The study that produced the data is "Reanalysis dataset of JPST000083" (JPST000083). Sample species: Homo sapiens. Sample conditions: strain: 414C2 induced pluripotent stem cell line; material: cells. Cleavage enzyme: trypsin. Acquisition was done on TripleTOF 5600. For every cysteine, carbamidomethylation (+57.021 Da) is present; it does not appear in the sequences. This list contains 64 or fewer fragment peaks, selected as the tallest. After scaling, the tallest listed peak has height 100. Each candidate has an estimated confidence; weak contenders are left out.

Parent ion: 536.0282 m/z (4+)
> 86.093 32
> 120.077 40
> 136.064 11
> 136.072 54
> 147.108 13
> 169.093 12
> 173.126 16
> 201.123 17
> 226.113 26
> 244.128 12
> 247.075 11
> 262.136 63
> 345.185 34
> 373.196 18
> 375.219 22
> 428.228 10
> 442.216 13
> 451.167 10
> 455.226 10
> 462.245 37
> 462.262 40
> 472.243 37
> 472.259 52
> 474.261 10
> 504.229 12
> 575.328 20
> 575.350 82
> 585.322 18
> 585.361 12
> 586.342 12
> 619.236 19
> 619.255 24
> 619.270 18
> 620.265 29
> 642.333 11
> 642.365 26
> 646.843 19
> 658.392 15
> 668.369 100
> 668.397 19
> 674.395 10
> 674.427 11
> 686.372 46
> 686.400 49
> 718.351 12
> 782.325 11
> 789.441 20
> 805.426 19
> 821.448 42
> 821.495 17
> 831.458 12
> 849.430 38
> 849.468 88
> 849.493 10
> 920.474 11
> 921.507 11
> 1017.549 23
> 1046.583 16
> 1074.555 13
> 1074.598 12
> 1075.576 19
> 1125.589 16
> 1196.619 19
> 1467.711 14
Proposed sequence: VRTDITYPAGFMDVISIDK
Estimated confidence: almost certain, 99%
Close rivals: none found
PTMs: none
Error: -1.7 ppm
Cleavages seen: 12 of 18
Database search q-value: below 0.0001
Taxon: Homo sapiens
Order taken from the database: V1-D4, I5-T6, P8-A9, D18-K19
What each peak is: [(120.08, "b2-NH3++"), (244.13, "y2-H2O+"), (262.14, "y2+"), (375.22, "y3+"), (451.17, "internal-GFMD"), (455.23, "b4-NH3+"), (462.26, "y4+"), (472.26, "b4+"), (504.23, "internal-PAGFM"), (575.35, "y5+"), (619.26, "internal-PAGFMD"), (646.84, "y12++"), (658.39, "a6+"), (668.37, "b6-H2O+"), (674.40, "y6+"), (686.37, "b6+"), (789.44, "y7+"), (849.43, "b7+"), (920.47, "y8+"), (1017.55, "b9+"), (1074.56, "b10+"), (1467.71, "b13+")]